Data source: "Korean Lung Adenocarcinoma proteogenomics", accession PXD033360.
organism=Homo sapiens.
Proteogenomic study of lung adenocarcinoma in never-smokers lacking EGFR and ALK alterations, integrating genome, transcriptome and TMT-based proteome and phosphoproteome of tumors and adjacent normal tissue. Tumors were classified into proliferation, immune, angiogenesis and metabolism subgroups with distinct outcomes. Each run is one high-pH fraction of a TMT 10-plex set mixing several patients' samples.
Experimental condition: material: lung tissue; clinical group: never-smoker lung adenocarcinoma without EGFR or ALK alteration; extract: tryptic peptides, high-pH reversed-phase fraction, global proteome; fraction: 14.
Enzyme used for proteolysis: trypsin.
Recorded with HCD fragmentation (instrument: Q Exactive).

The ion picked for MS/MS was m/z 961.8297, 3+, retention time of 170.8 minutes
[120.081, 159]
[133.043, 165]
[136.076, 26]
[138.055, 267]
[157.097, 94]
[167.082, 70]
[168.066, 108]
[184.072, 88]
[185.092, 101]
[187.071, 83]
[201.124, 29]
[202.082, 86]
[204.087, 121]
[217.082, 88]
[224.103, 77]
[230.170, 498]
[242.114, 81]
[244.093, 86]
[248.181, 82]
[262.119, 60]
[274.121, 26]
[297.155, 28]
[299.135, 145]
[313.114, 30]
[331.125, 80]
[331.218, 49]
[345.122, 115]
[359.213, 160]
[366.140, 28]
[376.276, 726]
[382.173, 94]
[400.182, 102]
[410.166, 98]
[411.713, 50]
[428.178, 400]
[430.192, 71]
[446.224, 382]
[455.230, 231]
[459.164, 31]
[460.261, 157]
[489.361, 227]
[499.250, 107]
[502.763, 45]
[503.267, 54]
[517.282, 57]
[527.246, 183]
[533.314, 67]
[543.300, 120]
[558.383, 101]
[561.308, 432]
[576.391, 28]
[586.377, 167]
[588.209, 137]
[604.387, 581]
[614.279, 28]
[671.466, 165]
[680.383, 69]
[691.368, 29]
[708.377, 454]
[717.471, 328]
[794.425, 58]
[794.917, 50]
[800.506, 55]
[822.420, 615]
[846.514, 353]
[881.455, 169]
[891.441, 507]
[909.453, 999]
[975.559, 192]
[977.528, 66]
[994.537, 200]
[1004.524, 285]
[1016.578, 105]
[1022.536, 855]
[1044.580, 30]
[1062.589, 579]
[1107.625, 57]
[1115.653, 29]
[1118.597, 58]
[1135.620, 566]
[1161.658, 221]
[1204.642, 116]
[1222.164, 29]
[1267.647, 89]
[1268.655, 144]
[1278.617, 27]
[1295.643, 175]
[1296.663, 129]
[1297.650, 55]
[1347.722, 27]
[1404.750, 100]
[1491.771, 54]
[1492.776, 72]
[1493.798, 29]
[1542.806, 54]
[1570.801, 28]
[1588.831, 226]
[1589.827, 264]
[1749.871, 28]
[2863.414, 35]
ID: (+229.16)-ETTFNSLLC(+57.02)PSGGEVSEELS(+27.99)LK(+229.16)
Conf.: high
PTMs: a TMT 6/10/11-plex tag on the N-terminus, carbamidomethylation on C9, formylation on S20 and a TMT 6/10/11-plex tag on K22
Chemical formula: C119[13C]8H205N27[15N]2O44S
Calculated mass: 2882.4625 Da
Precursor mass error: +1.7 ppm
Matched intensity: 79%
Backbone bonds with an ion: 20 of 21
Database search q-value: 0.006
Source protein: Alpha-2-macroglobulin (A2M, P01023)
Protein positions: 913-934
Organism: Homo sapiens
Stretches of unproven order: G13-E14
Interpreted peaks: 120.081 Imm-F, 133.043 Imm-C(cam), 157.097 int PS-CO, 167.082 int PS-H2O, 184.072 int NS-H2O, 185.092 int PS, 187.071 int GE, 201.124 int SL, 202.082 int NS, 217.082 int SE, 224.103 int PSG-H2O, 230.170 whole tag, 242.114 int PSG, 244.093 int GGE, 262.119 int FN, 274.121 int LC(+57.02), 299.135 int PSGG, 331.125 int SGGE, 331.218 a1, 345.122 int C(+57.02)PS, 359.213 b1, 376.276 y1, 428.178 int PSGGE, 460.261 b2, 489.361 y2, 527.246 int PSGGEV, 533.314 a3, 543.300 b3-H2O, 561.308 b3, 586.377 y3-H2O, 604.387 y3, 680.383 a4, 708.377 b4, 717.471 y4, 794.425 a5, 794.917 y13(2+), 822.420 b5, 846.514 y5, 881.455 a6, 891.441 b6-H2O, 909.453 b6, 975.559 y6, 994.537 a7, 1004.524 b7-H2O, 1022.536 b7, 1044.580 y7-H2O, 1062.589 y7, 1107.625 a8, 1118.597 b8-NH3, 1135.620 b8, 1161.658 y8, 1278.617 b9-NH3, 1295.643 b9, 1347.722 y10, 1404.750 y11, 1491.771 y12, 1492.776 y12 M+1, 1588.831 y13, 1589.827 y13 M+1